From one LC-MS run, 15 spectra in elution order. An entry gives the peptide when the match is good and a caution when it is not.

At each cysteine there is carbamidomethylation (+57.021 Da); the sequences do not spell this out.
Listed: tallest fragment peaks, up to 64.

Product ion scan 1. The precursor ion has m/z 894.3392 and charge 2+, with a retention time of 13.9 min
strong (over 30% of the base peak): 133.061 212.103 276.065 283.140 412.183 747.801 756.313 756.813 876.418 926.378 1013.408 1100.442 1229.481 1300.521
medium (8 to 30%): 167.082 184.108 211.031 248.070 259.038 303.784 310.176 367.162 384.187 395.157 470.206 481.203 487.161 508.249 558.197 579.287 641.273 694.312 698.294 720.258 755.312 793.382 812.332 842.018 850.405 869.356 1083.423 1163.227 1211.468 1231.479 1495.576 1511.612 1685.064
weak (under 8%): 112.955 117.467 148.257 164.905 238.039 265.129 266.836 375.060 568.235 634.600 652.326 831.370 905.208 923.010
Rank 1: DCPNAESSGGGGGGNCYK picked at isotope +1 - strong, 90%
PTMs: only the fixed ones
Elemental formula: C68H103N23O30S2
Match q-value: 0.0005
Peaks accounted for: {"184.108": "int(PN-CO)", "212.103": "int(PN)", "248.070": "a2+", "276.065": "b2+", "283.140": "int(PNA)", "310.176": "y2+", "412.183": "int(PNAE)", "470.206": "y3+", "487.161": "b4+", "558.197": "b5+", "641.273": "y5+", "698.294": "y6+", "747.801": "y16-NH3++", "755.312": "y7+", "756.313": "y16++", "756.813": "y16++ isotope", "812.332": "y8+", "869.356": "y9+", "926.378": "y10+", "1013.408": "y11+", "1083.423": "y12-NH3+", "1100.442": "y12+", "1211.468": "y13-H2O+", "1229.481": "y13+", "1300.521": "y14+", "1511.612": "y16+"}

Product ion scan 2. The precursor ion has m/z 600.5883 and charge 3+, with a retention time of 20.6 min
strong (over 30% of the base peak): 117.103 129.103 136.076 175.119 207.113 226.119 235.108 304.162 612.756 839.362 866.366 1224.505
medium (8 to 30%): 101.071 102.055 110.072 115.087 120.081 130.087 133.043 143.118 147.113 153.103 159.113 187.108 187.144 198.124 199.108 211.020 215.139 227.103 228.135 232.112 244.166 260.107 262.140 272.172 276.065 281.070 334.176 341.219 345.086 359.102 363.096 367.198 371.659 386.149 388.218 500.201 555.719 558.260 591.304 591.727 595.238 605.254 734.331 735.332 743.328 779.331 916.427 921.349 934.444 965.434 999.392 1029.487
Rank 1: VCDSIPQCPHGEDER picked at isotope +1 - very strong, 99%
PTMs: only the fixed ones
Elemental formula: C71H111N23O28S2
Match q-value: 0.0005
Peaks accounted for: {"101.071": "Imm-Q", "102.055": "Imm-E", "110.072": "Imm-H", "133.043": "Imm-C(cam)", "175.119": "y1+", "232.112": "a2+", "260.107": "b2+", "304.162": "y2+", "345.086": "int(CDS-H2O)", "363.096": "int(CDS)", "371.659": "y6++", "386.149": "int(PQC)", "500.201": "y8++", "555.719": "y9-NH3++", "605.254": "y5+", "612.756": "y10++", "839.362": "y7+", "999.392": "y8+", "1224.505": "y10+"}

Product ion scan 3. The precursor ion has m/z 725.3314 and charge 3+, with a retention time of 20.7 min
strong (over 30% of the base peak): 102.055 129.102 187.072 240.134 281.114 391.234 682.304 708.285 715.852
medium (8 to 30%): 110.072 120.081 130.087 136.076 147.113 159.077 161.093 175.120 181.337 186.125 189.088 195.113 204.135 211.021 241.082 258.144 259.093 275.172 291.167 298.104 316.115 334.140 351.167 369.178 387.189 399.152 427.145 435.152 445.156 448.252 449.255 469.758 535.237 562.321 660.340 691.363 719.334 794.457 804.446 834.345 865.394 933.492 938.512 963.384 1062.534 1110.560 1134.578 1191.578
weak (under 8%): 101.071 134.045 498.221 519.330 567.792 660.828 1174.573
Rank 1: TSEKEGSDETGDGSFQKPFK - very strong, 99%
PTMs: none
Elemental formula: C92H140N24O37
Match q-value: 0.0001
Peaks accounted for: {"101.071": "Imm-Q", "102.055": "Imm-E", "120.081": "Imm-F", "129.102": "y1-H2O+", "130.087": "y1-NH3+", "147.113": "y1+", "161.093": "a2+", "189.088": "b2+", "391.234": "y3+", "469.758": "y8++", "519.330": "y4+", "794.457": "y6+", "834.345": "b8+", "938.512": "y8+", "963.384": "b9+", "1110.560": "y10+"}

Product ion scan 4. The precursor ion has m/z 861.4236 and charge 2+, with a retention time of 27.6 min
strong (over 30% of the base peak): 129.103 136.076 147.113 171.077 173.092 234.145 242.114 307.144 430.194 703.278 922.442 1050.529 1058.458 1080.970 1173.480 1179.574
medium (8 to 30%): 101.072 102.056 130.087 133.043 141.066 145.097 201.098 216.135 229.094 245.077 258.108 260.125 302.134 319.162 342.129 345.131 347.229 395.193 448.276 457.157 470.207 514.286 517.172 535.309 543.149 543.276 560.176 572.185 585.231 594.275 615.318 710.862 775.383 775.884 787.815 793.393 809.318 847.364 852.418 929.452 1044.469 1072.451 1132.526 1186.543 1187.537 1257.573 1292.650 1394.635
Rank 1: unknown

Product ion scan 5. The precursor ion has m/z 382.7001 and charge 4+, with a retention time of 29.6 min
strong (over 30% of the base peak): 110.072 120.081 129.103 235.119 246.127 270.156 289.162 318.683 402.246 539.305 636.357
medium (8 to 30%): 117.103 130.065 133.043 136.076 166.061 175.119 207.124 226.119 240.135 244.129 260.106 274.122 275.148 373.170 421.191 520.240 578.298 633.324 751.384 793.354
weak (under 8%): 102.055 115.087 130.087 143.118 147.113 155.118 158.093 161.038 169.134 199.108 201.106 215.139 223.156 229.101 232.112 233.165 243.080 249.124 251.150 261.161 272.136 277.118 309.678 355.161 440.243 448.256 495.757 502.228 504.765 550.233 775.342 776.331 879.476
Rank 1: VCIFEKDPHLGGR - moderate, 75%
Peaks accounted for: {"102.055": "Imm-E", "110.072": "Imm-H", "120.081": "Imm-F", "133.043": "Imm-C(cam)", "158.093": "y1-NH3+", "175.119": "y1+", "207.124": "int(PH-CO)", "223.156": "int(HL-CO)", "232.112": "a2+", "233.165": "int(IF-CO)", "235.119": "int(PH)", "244.129": "int(KD)", "246.127": "int(CI-CO)", "249.124": "int(FE-CO)", "251.150": "int(HL)", "260.106": "b2+", "261.161": "int(IF)", "270.156": "y5++", "272.136": "y3-NH3+", "274.122": "int(CI)", "277.118": "int(FE)", "289.162": "y3+", "318.683": "y6++", "355.161": "int(EKD-H2O)", "373.170": "int(EKD)", "402.246": "y4+", "421.191": "int(CIF)", "440.243": "y8++", "495.757": "y9-H2O++", "504.765": "y9++", "520.240": "int(FEKD)", "539.305": "y5+", "550.233": "int(CIFE)", "578.298": "y10++", "636.357": "y6+", "751.384": "y7+", "879.476": "y8+"}

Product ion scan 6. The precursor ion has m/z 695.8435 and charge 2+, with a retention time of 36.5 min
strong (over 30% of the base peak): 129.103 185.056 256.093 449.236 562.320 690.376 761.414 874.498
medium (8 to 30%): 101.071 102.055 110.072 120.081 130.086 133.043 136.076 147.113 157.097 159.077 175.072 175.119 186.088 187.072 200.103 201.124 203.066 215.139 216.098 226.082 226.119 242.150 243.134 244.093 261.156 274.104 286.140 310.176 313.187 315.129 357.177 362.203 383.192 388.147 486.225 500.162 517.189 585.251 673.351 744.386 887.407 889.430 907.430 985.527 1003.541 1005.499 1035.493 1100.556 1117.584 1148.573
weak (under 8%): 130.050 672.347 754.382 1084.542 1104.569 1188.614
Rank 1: no reliable match

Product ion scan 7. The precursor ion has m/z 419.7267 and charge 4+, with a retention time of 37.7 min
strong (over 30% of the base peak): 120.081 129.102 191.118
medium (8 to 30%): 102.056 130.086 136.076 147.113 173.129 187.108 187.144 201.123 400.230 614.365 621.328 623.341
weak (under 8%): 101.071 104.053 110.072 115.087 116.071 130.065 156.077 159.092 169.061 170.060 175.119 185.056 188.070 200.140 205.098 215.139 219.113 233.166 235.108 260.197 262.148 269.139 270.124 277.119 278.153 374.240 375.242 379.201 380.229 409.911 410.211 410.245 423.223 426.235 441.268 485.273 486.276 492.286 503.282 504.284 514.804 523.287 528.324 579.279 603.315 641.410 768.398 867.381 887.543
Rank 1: AFDDPDKFVLKPQR - strong, 90%
PTMs: none
Elemental formula: C77H118N20O22
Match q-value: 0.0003
Peaks accounted for: {"101.071": "Imm-Q", "120.081": "Imm-F", "175.119": "y1+", "191.118": "a2+", "219.113": "b2+", "375.242": "int(KFV)", "400.230": "y3+", "409.911": "y10+++", "410.245": "y10+++ isotope", "528.324": "y4+", "614.365": "y10++", "641.410": "y5+", "887.543": "y7+"}

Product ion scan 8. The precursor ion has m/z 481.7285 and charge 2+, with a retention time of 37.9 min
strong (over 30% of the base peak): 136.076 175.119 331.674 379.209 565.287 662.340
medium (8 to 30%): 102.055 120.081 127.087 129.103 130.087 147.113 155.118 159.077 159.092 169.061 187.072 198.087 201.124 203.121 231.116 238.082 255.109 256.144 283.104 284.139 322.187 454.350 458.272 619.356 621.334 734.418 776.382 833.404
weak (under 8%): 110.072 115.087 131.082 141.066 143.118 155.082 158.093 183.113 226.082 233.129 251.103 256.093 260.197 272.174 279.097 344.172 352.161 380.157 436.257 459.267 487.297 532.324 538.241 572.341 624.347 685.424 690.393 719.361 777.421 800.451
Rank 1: EGGGPWGFR - very strong, 99%
PTMs: none
Elemental formula: C44H59N13O12
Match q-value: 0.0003
Peaks accounted for: {"102.055": "a1+", "120.081": "Imm-F", "127.087": "int(GP-CO)", "155.082": "int(GP)", "158.093": "y1-NH3+", "159.077": "a2+", "159.092": "Imm-W", "169.061": "b2-H2O+", "175.119": "y1+", "187.072": "b2+", "226.082": "b3-H2O+", "256.144": "int(PW-CO)", "283.104": "b4-H2O+", "284.139": "int(PW)", "322.187": "y2+", "331.674": "y5++", "379.209": "y3+", "380.157": "b5-H2O+", "565.287": "y4+", "662.340": "y5+", "719.361": "y6+", "776.382": "y7+", "833.404": "y8+"}

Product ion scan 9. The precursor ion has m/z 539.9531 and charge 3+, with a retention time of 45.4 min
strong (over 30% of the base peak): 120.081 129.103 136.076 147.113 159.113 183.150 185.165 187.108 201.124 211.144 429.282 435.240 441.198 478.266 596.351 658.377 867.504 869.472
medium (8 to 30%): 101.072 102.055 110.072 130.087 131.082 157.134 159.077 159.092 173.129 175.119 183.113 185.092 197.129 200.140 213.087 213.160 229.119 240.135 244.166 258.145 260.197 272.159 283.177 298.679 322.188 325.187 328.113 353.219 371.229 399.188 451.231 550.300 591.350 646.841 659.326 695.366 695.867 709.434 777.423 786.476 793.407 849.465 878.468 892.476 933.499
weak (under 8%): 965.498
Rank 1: IDPN[Deamidated]DLYKPSDVLK - strong, 95%
PTMs: deamidation on N4
Elemental formula: C73H116N16O25
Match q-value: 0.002
Peaks accounted for: {"129.103": "y1-H2O+", "130.087": "y1-NH3+", "136.076": "Imm-Y", "147.113": "y1+", "201.124": "a2+", "229.119": "b2+", "260.197": "y2+", "272.159": "y5-H2O++", "441.198": "b4+", "646.841": "y11++", "658.377": "y6+", "695.366": "y12++", "695.867": "y12++ isotope", "786.476": "y7+"}

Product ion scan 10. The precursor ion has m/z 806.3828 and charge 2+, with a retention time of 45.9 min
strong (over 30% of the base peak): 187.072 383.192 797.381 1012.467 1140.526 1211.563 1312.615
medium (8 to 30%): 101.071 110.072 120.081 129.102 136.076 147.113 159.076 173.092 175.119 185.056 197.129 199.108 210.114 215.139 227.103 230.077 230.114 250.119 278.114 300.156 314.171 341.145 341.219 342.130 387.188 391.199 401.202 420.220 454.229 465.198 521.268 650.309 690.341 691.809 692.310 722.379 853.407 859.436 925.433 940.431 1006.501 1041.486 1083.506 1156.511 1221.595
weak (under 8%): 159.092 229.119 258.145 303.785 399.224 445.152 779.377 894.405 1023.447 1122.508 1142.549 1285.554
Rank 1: DALTAGASQFETSASR - very strong, 99%
PTMs: none
Elemental formula: C66H106N20O27
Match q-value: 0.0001
Peaks accounted for: {"101.071": "Imm-Q", "120.081": "Imm-F", "159.076": "a2+", "173.092": "int(TA)", "175.119": "y1+", "187.072": "b2+", "197.129": "int(LT-H2O)", "215.139": "int(LT)", "230.114": "int(TAG)", "300.156": "b3+", "383.192": "b4-H2O+", "401.202": "b4+", "420.220": "y4+", "454.229": "b5-H2O+", "465.198": "int(FETS)", "521.268": "y5+", "650.309": "y6+", "797.381": "y7+", "925.433": "y8+", "1012.467": "y9+", "1083.506": "y10+", "1122.508": "y11-H2O+", "1140.526": "y11+", "1211.563": "y12+", "1312.615": "y13+"}

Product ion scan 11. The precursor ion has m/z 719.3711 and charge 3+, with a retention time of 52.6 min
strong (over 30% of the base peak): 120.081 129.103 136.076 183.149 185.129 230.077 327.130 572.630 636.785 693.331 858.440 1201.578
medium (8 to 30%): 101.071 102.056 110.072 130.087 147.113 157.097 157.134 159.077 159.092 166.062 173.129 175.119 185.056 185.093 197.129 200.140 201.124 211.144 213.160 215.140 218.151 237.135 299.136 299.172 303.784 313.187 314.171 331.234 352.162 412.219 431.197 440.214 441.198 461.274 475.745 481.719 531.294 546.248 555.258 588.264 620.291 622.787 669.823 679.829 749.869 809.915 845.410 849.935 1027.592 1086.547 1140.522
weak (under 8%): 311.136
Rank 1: DNPIPPSQNEHATFYILAK picked at isotope +1 - strong, 90%
PTMs: none
Elemental formula: C98H147N25O30
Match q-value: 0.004
Peaks accounted for: {"101.071": "Imm-Q", "102.056": "Imm-E", "110.072": "Imm-H", "120.081": "Imm-F", "129.103": "y1-H2O+", "130.087": "y1-NH3+", "136.076": "Imm-Y", "147.113": "y1+", "200.140": "y2-H2O+", "201.124": "y2-NH3+", "218.151": "y2+", "230.077": "b2+", "299.136": "a3+", "327.130": "b3+", "331.234": "y3+", "412.219": "a4+", "440.214": "b4+", "461.274": "int(YILA)", "809.915": "y14++", "849.935": "y15-NH3++", "858.440": "y15++"}

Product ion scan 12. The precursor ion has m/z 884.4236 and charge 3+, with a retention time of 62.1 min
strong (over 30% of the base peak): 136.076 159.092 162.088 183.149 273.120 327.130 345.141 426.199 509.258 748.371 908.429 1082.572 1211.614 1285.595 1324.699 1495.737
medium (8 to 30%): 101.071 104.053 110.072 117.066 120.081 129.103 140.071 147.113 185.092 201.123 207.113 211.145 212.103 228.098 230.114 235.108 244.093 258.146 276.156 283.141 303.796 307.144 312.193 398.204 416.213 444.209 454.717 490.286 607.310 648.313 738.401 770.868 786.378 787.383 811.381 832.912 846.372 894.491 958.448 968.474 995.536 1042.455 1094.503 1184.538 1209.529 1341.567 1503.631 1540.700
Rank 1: QTAGPLTTQHIYMDWPYNNLCK - strong, 90%
PTMs: only the fixed ones
Elemental formula: C118H175N31O35S2
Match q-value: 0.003
Peaks accounted for: {"101.071": "a1+", "104.053": "Imm-M", "110.072": "Imm-H", "129.103": "y1-H2O+", "136.076": "Imm-Y", "147.113": "y1+", "159.092": "Imm-W", "212.103": "b2-H2O+", "230.114": "b2+", "283.141": "b3-H2O+", "307.144": "y2+", "312.193": "int(PLT)", "454.717": "y7++", "509.258": "b10-H2O++", "648.313": "y5+", "770.868": "b14-NH3++", "811.381": "y6+", "908.429": "y7+", "1042.455": "y16++", "1094.503": "y8+", "1209.529": "y9+", "1503.631": "y11+", "1540.700": "b14-NH3+"}

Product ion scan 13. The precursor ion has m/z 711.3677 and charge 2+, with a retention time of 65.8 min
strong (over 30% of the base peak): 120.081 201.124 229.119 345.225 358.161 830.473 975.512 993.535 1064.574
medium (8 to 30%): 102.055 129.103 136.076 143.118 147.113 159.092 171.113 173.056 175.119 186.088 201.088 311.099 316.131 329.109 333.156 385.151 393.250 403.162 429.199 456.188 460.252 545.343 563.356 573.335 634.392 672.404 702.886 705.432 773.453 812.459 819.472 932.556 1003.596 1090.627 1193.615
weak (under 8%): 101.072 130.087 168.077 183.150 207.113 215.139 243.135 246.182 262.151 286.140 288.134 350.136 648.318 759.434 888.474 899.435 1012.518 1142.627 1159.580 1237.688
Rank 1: DLEAYGTVIDGLR - very strong, 99%
PTMs: none
Elemental formula: C62H100N16O22
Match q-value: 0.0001
Peaks accounted for: {"102.055": "Imm-E", "136.076": "Imm-Y", "143.118": "int(GL-CO)", "171.113": "int(GL)", "173.056": "int(DG)", "175.119": "y1+", "201.088": "int(EA)", "201.124": "a2+", "215.139": "int(LE-CO)", "229.119": "b2+", "243.135": "int(LE)", "286.140": "int(IDG)", "345.225": "y3+", "358.161": "b3+", "429.199": "b4+", "460.252": "y4+", "573.335": "y5+", "672.404": "y6+", "773.453": "y7+", "812.459": "y8-H2O+", "830.473": "y8+", "993.535": "y9+", "1064.574": "y10+", "1193.615": "y11+"}

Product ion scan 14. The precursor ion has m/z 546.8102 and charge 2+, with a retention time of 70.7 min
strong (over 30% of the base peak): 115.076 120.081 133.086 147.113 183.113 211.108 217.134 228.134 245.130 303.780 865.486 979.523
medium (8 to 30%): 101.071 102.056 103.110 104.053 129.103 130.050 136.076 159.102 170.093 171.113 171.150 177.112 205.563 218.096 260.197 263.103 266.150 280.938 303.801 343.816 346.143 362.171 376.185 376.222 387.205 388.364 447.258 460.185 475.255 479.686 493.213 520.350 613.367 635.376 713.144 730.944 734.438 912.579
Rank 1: INMVDFLIK - very strong, 99%
PTMs: none
Elemental formula: C51H85N11O13S
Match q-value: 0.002
Peaks accounted for: {"104.053": "Imm-M", "120.081": "Imm-F", "129.103": "y1-H2O+", "147.113": "y1+", "211.108": "b2-NH3+", "228.134": "b2+", "260.197": "y2+", "346.143": "int(MVD)", "362.171": "int(VDF)", "376.185": "int(DFL)", "460.185": "int(NMVD)", "475.255": "int(VDFL)", "493.213": "int(MVDF)", "520.350": "y4+", "635.376": "y5+", "865.486": "y7+", "979.523": "y8+"}

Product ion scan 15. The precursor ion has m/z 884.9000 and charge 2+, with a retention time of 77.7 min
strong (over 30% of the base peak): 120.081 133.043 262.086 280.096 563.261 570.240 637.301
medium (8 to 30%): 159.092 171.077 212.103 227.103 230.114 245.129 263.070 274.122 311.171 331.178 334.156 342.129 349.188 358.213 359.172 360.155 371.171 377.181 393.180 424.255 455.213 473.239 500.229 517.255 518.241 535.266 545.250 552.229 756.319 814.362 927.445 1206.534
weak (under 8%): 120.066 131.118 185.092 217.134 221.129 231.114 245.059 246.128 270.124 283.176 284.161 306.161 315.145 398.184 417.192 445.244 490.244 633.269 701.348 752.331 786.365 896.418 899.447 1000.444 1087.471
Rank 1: GATFWPEDIDPFLCT - very strong, 99%
PTMs: only the fixed ones
Elemental formula: C82H113N17O25S
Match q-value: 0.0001
Peaks accounted for: {"120.066": "y1+", "120.081": "Imm-F", "133.043": "Imm-C(cam)", "159.092": "Imm-W", "212.103": "b3-H2O+", "230.114": "b3+", "231.114": "b3+ isotope", "262.086": "y2-H2O+", "280.096": "y2+", "342.129": "int(PED)", "349.188": "a4+", "358.213": "int(PFL)", "359.172": "b4-H2O+", "360.155": "int(DPF)", "377.181": "b4+", "393.180": "y3+", "455.213": "int(PEDI)", "473.239": "int(IDPF)", "518.241": "int(PFLC)", "535.266": "a5+", "545.250": "b5-H2O+", "563.261": "b5+", "570.240": "int(PEDID)", "637.301": "y5+", "752.331": "y6+", "1206.534": "y10+"}

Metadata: Species: Actinia fragacea. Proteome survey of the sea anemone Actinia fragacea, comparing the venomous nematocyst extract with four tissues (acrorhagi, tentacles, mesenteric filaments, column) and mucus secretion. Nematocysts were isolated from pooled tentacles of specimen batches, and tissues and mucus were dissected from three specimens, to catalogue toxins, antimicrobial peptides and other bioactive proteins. Sample conditions: extract: SDT buffer protein extract, trypsin digest. Protease for the digest: trypsin. Fragmentation by HCD; spectra measured on Q Exactive HF.